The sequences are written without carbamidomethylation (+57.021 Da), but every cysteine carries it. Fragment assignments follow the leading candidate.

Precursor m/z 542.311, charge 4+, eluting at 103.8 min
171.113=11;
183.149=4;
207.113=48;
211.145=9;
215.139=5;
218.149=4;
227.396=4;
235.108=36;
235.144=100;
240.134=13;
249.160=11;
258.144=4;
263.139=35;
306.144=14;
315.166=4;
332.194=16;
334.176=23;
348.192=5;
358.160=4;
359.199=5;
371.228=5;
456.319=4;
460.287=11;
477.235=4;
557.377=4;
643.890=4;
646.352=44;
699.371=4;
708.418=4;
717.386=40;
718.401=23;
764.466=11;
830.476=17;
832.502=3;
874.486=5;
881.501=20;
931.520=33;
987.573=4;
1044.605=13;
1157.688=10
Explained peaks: y2 +AK = 218.149 | y3 +N = 332.194 | y4 +K = 460.287 | y6 +GE = 646.352 | y7 +A = 717.386 | y7++ = 359.199 | y8 +L = 830.476 | y9 +T = 931.520 | y10 +L = 1044.605 | y11 +L = 1157.688 | y14++ +IEK = 764.466 | y16++ +AY = 881.501 | b3 +AAY = 306.144 | y3-NH3 = 315.166 | y7-H2O = 699.371 | int. AYV = 334.176 | int. AYI = 348.192 | int. IEK = 371.228 | int. KLLT = 456.319 | int. AYIE = 477.235
Peptide matches:
- AAYVAYIEKLLTLAGEKNAK (confidence 0.99)
Formula: C100H164N24O29 | Calculated monoisotopic mass: 2165.2096 Da | Matched intensity: 46% | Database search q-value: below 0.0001 | Protein: Peptidase, M13 (Neprilysin) family (MXAN_3160, Q1D7L0) | Order not shown by the fragments: A1-Y3, A5-Y6, I7-K9, G15-E16, A19-K20

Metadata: The sample is from Myxococcus xanthus DK 1622. Conditions of this sample: strain: DK1622 derivative. The proteins were cleaved with trypsin. Run on Q Exactive.